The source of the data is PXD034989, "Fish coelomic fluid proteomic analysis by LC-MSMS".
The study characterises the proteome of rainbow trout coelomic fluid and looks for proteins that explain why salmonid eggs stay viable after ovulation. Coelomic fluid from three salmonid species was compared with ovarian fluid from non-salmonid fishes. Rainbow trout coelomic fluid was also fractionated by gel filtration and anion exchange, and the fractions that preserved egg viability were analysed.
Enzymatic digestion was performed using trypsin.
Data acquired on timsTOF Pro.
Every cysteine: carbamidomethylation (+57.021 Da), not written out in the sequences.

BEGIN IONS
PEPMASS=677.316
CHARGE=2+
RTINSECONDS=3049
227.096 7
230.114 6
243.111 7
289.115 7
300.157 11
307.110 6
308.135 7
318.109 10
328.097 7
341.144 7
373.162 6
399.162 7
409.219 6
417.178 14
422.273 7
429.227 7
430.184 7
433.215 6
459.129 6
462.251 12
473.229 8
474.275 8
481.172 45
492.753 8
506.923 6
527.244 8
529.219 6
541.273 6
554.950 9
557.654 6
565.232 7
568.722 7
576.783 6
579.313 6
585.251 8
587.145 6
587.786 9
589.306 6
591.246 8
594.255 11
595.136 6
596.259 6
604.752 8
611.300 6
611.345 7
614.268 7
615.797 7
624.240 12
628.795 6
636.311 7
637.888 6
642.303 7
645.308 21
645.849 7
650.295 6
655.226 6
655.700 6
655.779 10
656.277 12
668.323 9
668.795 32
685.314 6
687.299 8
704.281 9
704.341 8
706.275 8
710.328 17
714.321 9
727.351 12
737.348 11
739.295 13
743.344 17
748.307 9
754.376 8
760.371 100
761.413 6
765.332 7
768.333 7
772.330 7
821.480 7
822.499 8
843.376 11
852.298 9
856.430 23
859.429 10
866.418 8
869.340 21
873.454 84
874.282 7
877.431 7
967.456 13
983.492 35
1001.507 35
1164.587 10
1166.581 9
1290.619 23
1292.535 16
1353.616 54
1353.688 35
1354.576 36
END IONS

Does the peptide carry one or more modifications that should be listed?
Yes. Present: acetylation on the N-terminus and oxidation on M1.

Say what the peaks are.
b2-CH4SO 289.115
b3-CH4SO 417.178
b3 481.172
y8-NH3++ 492.753
y4 589.306
b4 594.255
prec-NH3++ 668.795
y6-NH3 743.344
y6 760.371
y7-NH3 856.430
y7 873.454
y8 1001.507
y9 1164.587
prec 1353.616

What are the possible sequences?
[Acetyl]-M[Oxidation]YQIGNQWQK
Match confidence: 0.99

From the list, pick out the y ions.
y4, y6, y7, y8 and y9.

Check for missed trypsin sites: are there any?
Zero missed sites.